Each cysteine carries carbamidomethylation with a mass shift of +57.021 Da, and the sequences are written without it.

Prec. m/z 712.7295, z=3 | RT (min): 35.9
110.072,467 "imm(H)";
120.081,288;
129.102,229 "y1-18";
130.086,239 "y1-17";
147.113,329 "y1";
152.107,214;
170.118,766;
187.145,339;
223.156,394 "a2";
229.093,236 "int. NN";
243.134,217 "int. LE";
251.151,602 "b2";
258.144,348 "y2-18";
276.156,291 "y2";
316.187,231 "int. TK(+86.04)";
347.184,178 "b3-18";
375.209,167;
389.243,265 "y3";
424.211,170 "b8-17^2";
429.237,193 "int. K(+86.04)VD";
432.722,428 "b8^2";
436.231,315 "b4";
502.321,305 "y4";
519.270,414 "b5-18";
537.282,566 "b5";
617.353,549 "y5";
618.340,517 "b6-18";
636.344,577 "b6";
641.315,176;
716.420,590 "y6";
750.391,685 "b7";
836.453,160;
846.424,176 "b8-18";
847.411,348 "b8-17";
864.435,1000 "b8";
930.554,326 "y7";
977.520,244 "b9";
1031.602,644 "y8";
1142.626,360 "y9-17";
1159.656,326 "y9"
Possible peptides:
* HLNATVNNLQTK(+86.04)VDLLEK | 90%
Calculated monoisotopic mass: 2135.1586 Da
Explained intensity: 86%
Protein: Protein RUFY3 (Rufy3, Q9D394)
Protein's organism: Mus musculus

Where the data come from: Source species: Mus musculus. The protease used was trypsin. These are HCD spectra acquired on Q Exactive Plus.